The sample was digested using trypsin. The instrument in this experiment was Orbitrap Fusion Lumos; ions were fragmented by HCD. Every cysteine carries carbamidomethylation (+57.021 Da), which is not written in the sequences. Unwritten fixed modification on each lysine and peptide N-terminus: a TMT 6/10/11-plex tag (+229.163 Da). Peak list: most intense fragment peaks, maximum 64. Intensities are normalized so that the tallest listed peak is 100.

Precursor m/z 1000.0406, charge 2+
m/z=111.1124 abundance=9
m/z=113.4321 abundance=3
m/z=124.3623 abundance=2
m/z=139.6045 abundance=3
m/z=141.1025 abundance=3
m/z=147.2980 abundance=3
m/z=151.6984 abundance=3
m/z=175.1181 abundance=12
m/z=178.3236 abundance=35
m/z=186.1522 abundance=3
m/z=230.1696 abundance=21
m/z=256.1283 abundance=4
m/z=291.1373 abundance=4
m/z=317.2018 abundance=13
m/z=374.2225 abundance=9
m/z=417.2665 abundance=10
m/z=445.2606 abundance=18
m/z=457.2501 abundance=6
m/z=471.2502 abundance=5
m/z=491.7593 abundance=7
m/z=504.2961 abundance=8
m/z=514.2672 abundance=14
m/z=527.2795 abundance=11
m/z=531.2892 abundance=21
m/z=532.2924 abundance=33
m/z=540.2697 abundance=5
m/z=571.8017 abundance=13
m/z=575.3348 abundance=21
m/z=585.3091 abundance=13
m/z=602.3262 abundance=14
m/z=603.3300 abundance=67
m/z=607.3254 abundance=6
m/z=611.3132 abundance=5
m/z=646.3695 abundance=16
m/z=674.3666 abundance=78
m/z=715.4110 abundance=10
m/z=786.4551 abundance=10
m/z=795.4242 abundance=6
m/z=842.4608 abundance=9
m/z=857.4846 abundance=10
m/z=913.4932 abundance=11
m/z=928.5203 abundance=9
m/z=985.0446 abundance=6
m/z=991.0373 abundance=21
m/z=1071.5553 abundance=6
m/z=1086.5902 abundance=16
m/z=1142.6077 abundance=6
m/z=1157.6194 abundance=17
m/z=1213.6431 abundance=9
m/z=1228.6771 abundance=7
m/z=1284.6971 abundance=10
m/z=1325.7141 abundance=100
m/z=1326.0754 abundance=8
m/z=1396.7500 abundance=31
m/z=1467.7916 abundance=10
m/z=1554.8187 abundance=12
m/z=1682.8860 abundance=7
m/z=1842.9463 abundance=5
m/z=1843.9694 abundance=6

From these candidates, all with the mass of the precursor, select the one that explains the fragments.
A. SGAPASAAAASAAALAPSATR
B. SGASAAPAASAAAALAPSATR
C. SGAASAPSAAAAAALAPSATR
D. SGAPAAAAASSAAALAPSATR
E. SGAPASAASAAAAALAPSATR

Result: B, SGASAAPAASAAAALAPSATR. Matching the b and y ions to the spectrum gives 21 for A, 26 for B, 21 for C, 16 for D and 19 for E.

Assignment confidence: very high, 99%
Annotated peaks: 175.1181 [y1]; 230.1696 [tag ion]; 256.1283 [int(APS)]; 317.2018 [b1]; 374.2225 [b2]; 417.2665 [a3]; 445.2606 [b3]; 504.2961 [a4]; 514.2672 [y5-NH3]; 531.2892 [y5]; 532.2924 [b4]; 575.3348 [a5]; 602.3262 [y6]; 603.3300 [b5]; 646.3695 [a6]; 674.3666 [b6]; 715.4110 [y7]; 786.4551 [y8]; 842.4608 [b8]; 857.4846 [y9]; 913.4932 [b9]; 928.5203 [y10]; 991.0373 [p-H2O++]; 1071.5553 [b11]; 1086.5902 [y12]; 1142.6077 [b12]; 1157.6194 [y13]; 1213.6431 [b13]; 1228.6771 [y14]; 1325.7141 [y15]; 1396.7500 [y16]; 1467.7916 [y17]; 1554.8187 [y18]; 1682.8860 [y20]